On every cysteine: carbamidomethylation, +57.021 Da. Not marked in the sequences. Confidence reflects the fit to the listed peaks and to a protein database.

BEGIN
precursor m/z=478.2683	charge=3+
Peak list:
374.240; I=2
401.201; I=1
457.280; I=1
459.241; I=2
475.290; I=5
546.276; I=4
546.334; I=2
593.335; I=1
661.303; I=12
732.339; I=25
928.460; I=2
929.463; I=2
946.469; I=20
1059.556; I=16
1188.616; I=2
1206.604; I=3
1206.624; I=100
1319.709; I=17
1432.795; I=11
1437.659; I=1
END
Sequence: LIFLK[hydroxyisobutyryl]ADSHFR - 0.90
Calculated mass: 1431.7874 Da | Error: -3.0 ppm | Intensity explained: 96% | Bond coverage: 8 of 10 | Order not shown by the fragments: H9-R11
Labelled peaks:
459.241 → y3
546.276 → y4
661.303 → y5
732.339 → y6
946.469 → y7
1059.556 → y8
1206.624 → y9
1319.709 → y10
374.240 → b3
928.460 → y7-H2O
1188.616 → y9-H2O
1432.795 → prec
401.201 → internal K[hydroxyisobutyryl]AD
475.290 → internal FLK[hydroxyisobutyryl]
929.463 → y7-H2O 13C

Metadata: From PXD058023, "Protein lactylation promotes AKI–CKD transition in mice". The analysed material came from Mus musculus. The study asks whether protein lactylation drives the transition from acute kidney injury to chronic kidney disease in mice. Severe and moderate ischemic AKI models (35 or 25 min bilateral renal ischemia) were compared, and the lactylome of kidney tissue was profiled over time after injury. The sample: material: kidney. The peptides result from digestion with trypsin. Instrument used: timsTOF Pro. Fragment peaks have been charge-reduced to 1+ wherever their charge could be determined.